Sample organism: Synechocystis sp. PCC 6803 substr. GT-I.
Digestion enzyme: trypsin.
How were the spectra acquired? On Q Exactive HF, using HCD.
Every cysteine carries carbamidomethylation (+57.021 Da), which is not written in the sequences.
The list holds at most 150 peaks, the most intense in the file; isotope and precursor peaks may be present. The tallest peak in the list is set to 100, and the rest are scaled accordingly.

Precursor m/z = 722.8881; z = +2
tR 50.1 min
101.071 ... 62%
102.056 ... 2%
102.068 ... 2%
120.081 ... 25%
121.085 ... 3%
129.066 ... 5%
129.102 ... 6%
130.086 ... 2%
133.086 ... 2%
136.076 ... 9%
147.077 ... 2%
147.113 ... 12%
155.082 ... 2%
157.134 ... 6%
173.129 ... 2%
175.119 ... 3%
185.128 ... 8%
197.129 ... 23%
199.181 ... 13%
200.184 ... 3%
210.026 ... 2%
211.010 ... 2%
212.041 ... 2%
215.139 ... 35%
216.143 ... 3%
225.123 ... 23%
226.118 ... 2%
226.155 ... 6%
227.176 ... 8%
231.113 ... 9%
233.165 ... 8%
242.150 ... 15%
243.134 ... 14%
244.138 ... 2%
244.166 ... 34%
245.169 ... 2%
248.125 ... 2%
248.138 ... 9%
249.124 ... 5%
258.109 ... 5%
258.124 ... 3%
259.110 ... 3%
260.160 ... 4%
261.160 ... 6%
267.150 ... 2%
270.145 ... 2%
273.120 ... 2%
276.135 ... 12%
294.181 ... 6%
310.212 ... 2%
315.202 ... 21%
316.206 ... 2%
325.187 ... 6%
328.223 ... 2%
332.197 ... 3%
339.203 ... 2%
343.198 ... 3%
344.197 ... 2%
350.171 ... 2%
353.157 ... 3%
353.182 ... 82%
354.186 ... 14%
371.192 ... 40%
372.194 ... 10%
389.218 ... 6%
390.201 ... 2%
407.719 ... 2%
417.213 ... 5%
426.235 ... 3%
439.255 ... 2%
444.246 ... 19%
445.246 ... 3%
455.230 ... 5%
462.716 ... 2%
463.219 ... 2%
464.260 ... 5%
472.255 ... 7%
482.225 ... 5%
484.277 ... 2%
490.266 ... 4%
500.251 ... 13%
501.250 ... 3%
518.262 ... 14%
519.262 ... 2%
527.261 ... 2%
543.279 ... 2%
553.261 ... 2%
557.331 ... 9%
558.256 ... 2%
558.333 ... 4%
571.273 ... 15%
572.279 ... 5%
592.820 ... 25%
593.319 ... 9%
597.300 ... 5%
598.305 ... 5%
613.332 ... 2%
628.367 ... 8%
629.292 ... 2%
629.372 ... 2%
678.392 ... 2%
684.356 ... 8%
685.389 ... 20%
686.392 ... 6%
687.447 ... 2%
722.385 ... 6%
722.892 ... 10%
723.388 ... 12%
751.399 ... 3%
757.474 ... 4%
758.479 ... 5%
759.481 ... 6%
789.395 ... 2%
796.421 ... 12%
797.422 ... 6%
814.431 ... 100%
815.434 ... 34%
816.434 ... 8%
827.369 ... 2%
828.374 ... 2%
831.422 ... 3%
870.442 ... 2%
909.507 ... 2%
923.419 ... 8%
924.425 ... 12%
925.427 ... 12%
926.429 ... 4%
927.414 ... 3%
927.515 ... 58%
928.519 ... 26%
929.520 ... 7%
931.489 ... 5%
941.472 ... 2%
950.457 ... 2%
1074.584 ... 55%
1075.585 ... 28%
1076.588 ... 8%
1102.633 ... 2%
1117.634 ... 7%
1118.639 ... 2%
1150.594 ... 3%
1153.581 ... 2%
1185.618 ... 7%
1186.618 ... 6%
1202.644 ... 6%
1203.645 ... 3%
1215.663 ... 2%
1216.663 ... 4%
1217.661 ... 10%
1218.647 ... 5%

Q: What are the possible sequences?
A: ELQFLQ(deam)GAIEAPK [0.99]

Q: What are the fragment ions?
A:
  147.113 y(1)
  244.166 y(2)
  315.202 y(3)
  444.246 y(4)
  557.331 y(5)
  628.367 y(6)
  685.389 y(7)
  343.198 y(7)^2+
  814.431 y(8)
  407.719 y(8)^2+
  927.515 y(9)
  464.260 y(9)^2+
  1074.584 y(10)
  1202.644 y(11)
  243.134 b(2)
  371.192 b(3)
  518.262 b(4)
  129.102 y(1)-H2O
  130.086 y(1)-NH3
  226.155 y(2)-H2O
  426.235 y(4)-H2O
  796.421 y(8)-H2O
  909.507 y(9)-H2O
  1185.618 y(11)-NH3
  592.820 y(11)-H2O^2+
  225.123 b(2)-H2O
  353.182 b(3)-H2O
  500.251 b(4)-H2O
  613.332 b(5)-H2O
  870.442 b(8)-H2O
  102.056 a(1)
  215.139 a(2)
  490.266 a(4)
  722.892 p^2+
  129.066 internal GA
  157.134 internal AI-CO
  185.128 internal AI
  233.165 internal FL-CO
  242.150 internal LQ
  248.138 internal QF-CO
  258.109 internal Q(deam)GA
  261.160 internal FL
  276.135 internal QF
  389.218 internal LQF
  390.201 internal FLQ(deam)
  101.071 Q immonium
  120.081 F immonium
  121.085 F immonium isotope
  216.143 a(2) isotope
  244.138 b(2) isotope
  245.169 y(2) isotope
  316.206 y(3) isotope
  354.186 b(3)-H2O isotope
  372.194 b(3) isotope
  445.246 y(4) isotope
  501.250 b(4)-H2O isotope
  519.262 b(4) isotope
  558.333 y(5) isotope
  593.319 y(11)-H2O^2+ isotope
  629.372 y(6) isotope
  686.392 y(7) isotope
  723.388 p^2+ isotope
  797.422 y(8)-H2O isotope
  815.434 y(8) isotope
  816.434 y(8) 2nd isotope
  928.519 y(9) isotope
  929.520 y(9) 2nd isotope
  1075.585 y(10) isotope
  1076.588 y(10) 2nd isotope
  1186.618 y(11)-NH3 isotope
  1203.645 y(11) isotope

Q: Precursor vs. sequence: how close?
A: +0.5 ppm, based on a calculated m/z of 722.8877.

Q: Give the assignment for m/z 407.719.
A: The peak at m/z 407.719 belongs to y(8)^2+, i.e. the last 8 residues (QGAIEAPK), charge 2+.